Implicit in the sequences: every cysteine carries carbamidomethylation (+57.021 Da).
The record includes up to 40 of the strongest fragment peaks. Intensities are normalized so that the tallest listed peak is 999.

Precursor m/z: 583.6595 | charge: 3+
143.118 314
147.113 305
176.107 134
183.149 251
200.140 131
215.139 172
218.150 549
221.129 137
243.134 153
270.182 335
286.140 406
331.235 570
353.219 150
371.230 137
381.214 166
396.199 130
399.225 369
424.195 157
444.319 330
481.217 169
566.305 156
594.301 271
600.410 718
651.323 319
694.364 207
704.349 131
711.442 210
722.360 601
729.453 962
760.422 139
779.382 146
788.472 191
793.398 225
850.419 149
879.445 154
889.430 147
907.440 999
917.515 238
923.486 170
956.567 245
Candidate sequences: {"GATGHGLGAAGGIEGVIIAK": 0.99}
PTMs: none
Formula: C76H129N23O24
Calculated monoisotopic mass: 1747.9581 Da
Precursor error: -0.8 ppm
Matched intensity: 79%
Bond coverage: 14 of 19
Protein: 3-oxoacyl-[acyl-carrier-protein] synthase 2 (fabF, D5RC74)
Position in protein: 336-355
Precursor neutral mass: 1747.957 Da
Order not shown by the fragments: G1-H5, G15-V16
Peak assignments: y1 147.113, y2 218.150, y3 331.235, y4 444.319, y6 600.410, y7 729.453, b5 424.195, b6 481.217, b7 594.301, b8 651.323, b9 722.360, b10 793.398, b11 850.419, b12 907.440, y2-H2O 200.140, y7-H2O 711.442, b9-H2O 704.349, b12-H2O 889.430, a5 396.199, a7 566.305, a9 694.364, a12 879.445, IE-CO internal 215.139, IE internal 243.134, GVI internal 270.182, EGV internal 286.140, IEGV internal 399.225

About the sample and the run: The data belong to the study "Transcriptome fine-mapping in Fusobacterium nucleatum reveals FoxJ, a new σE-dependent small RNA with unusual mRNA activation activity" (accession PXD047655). The origin of the sample is Fusobacterium nucleatum subsp. nucleatum ATCC 23726. Recorded for this sample: strain: ATCC 23726; material: cells; genome: NZ_CP028109.1. The proteins were cleaved with trypsin. Instrument: Orbitrap Fusion; fragmentation: HCD.